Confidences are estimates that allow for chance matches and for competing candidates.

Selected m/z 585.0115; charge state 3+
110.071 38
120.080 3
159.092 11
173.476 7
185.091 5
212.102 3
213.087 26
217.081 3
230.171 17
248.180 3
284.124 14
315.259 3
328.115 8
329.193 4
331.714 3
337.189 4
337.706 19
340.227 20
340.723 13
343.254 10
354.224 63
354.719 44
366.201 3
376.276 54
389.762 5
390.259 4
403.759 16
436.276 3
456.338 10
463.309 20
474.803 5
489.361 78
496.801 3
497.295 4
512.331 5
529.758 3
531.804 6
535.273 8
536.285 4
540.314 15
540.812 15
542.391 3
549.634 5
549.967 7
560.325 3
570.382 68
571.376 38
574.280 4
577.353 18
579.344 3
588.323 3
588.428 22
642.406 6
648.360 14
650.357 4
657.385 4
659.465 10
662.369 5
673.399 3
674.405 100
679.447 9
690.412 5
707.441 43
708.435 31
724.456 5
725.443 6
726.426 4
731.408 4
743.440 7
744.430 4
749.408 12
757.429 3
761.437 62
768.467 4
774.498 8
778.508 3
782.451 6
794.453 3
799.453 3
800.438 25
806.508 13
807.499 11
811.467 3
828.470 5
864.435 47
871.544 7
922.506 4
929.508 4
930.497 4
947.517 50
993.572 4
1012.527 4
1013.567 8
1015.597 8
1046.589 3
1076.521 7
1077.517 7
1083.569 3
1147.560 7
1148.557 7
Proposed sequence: [TMT6plex]-ILNHVWSPNSK[TMT6plex] (0.99)
Modified residues: a TMT 6/10/11-plex tag on the N-terminus and a TMT 6/10/11-plex tag on K11
Chemical formula: C75[13C]8H131N19[15N]2O20
Calculated mass: 1752.0088 Da
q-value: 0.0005
Source protein: Ion transport domain-containing protein (CHLRE_10g434600v5, A0A2K3DA34)
Taxon: Chlamydomonas reinhardtii
Explained peaks: [(376.276, "y1 +K[TMT6plex]"), (463.309, "y2 +S"), (577.353, "y3 +N"), (674.405, "y4 +P"), (337.706, "y4^2"), (761.437, "y5 +S"), (947.517, "y6 +W"), (1046.589, "y7 +V"), (343.254, "b1 +[TMT6plex]-I"), (456.338, "b2 +L"), (570.382, "b3 +N"), (707.441, "b4 +H"), (354.224, "b4^2"), (806.508, "b5 +V"), (403.759, "b5^2"), (496.801, "b6^2 +W"), (540.314, "b7^2 +S"), (560.325, "y3-17"), (657.385, "y4-17"), (329.193, "y4-17^2"), (929.508, "y6-18"), (930.497, "y6-17"), (690.412, "b4-17"), (531.804, "b7-17^2"), (315.259, "a1"), (542.391, "a3"), (679.447, "a4"), (185.091, "internal SP"), (212.102, "internal PN"), (110.071, "immonium H"), (159.092, "immonium W"), (230.171, "whole tag"), (540.812, "b7^2 M+1")]

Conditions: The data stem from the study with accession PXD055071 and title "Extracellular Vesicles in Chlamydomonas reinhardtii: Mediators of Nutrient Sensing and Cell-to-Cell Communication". Origin (species): Chlamydomonas reinhardtii. Sample conditions: material: extracellular vesicles from culture medium. The enzyme used for digestion was trypsin. The spectra come from Orbitrap Fusion, and fragmentation was by HCD.